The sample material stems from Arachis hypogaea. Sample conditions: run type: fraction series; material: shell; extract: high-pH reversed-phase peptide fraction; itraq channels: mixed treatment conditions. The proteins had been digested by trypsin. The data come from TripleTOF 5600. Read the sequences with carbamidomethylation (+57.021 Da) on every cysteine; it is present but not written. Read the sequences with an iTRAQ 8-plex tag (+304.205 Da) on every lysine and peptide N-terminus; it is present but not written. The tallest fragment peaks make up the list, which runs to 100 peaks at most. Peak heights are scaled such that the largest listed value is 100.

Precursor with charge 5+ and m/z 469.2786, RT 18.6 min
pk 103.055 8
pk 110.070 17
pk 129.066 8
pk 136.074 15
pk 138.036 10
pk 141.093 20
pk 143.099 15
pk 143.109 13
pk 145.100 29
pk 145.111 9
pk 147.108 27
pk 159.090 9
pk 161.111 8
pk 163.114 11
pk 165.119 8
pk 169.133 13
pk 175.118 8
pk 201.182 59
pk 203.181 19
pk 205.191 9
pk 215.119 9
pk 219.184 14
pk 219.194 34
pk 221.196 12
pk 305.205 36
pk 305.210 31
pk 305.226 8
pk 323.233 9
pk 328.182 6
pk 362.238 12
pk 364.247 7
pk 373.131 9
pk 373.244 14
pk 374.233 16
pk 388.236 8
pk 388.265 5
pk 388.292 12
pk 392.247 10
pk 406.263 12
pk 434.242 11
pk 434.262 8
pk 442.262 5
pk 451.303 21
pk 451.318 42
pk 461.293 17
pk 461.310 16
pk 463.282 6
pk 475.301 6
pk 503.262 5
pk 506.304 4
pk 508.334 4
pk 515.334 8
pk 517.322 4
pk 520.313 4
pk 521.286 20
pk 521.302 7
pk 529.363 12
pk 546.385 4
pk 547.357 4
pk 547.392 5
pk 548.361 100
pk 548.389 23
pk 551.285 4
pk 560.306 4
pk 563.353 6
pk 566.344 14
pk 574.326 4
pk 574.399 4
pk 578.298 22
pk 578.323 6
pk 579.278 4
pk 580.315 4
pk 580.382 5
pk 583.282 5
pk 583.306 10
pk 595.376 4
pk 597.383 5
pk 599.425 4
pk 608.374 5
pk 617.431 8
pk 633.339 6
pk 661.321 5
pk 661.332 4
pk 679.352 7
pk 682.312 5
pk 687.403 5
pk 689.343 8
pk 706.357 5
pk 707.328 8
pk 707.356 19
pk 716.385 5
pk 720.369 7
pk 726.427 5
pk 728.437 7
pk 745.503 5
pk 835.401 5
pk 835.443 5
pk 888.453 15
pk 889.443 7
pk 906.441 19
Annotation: 451.318 -> y1 +K, 548.361 -> y2 +P, 406.263 -> b1 +T, 521.286 -> b2 +D, 578.298 -> b3 +G, 707.356 -> b4 +E, 835.401 -> b5 +Q, 906.441 -> b6 +A, 726.427 -> b8++ +LK, 560.306 -> b3-H2O, 689.343 -> b4-H2O, 888.453 -> b6-H2O, 679.352 -> a4, 617.431 -> internal ALK, 305.210 -> intact tag
Possible peptides:
1) TDGEQALKFPVPK - 99%
Modifications: only the fixed ones; Formula: C86[13C]21H176N25[15N]3O29; Intensity explained: 27%; Bond coverage: 9 of 12; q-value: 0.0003